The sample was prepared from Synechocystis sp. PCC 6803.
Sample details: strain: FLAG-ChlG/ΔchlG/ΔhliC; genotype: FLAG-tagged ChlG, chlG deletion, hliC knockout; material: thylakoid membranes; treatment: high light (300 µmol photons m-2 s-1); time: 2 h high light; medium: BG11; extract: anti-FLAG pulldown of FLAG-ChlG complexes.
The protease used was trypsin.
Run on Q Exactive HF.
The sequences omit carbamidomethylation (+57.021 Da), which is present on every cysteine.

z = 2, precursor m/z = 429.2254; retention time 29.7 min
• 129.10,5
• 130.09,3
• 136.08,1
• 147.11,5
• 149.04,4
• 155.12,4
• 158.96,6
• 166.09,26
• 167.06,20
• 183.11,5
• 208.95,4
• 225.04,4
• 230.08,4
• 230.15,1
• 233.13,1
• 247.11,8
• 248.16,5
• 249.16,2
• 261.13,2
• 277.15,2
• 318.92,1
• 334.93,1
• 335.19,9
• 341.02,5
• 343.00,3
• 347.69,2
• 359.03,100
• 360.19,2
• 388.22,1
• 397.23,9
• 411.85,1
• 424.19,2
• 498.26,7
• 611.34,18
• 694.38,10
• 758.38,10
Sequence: VM[Oxidation]LYSTK (high)
Modifications: oxidation on M2; Elemental formula: C38H64N8O12S; Theoretical neutral mass: 856.4364 Da; Mass error: -0.2 ppm; Share of listed intensity explained: 34%; Bonds covered: 6 of 6; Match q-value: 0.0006; Source protein: Large ribosomal subunit protein uL24 (rplX, P73309); Residues: 80-86; Species: Synechocystis sp.; Stretches of unproven order: none
Fragment matches: {"147.11": "y1", "248.16": "y2", "335.19": "y3", "498.26": "y4", "611.34": "y5", "758.38": "y6", "247.11": "b2", "360.19": "b3", "129.10": "y1-H2O", "130.09": "y1-NH3", "230.15": "y2-H2O", "694.38": "y6-CH4SO", "183.11": "b2-CH4SO", "397.23": "p-CH4SO++", "424.19": "internal M[Oxidation]LY", "136.08": "Y immonium"}